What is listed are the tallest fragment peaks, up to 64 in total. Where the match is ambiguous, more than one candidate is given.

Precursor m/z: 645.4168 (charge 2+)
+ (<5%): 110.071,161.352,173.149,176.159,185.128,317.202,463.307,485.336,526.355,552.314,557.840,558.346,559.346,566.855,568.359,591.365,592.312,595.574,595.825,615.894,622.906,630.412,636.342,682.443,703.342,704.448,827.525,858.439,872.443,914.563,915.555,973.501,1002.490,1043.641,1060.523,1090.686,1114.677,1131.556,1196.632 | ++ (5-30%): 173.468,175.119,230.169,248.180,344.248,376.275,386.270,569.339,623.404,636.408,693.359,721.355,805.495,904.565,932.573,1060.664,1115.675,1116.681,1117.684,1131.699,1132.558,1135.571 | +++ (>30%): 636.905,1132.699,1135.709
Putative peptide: (+229.16)-RVTIQSK(+229.16)
Assignment confidence: high, 99%
Theoretical neutral mass: 1288.8233 Da | Error: -3.3 ppm | Bond coverage: 6 of 6 | Taxon: Chaetomium thermophilum | Stretches of unproven order: none
Assignments:
- 230.169: intact tag
- 376.275: y1
- 386.270: b1
- 463.307: y2
- 485.336: b2
- 591.365: y3
- 636.408: parent-H2O 2+
- 636.905: parent-NH3 2+
- 682.443: b4-NH3
- 704.448: y4
- 805.495: y5
- 827.525: b5
- 904.565: y6
- 914.563: b6

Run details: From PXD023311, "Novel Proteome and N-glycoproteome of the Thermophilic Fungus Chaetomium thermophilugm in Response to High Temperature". Sample species: Thermochaetoides thermophila. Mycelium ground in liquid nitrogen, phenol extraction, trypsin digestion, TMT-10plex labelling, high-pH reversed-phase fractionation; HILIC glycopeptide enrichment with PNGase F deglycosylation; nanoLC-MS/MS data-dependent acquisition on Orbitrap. The sample: strain: CGMCC 3.17990; material: mycelium; medium: CCM medium; time: 3 days growth; temperature: 30, 50 and 55 °C mixed in one TMT set; fraction: 14. Proteins were digested with trypsin. Instrument: Q Exactive Plus; fragmentation: HCD.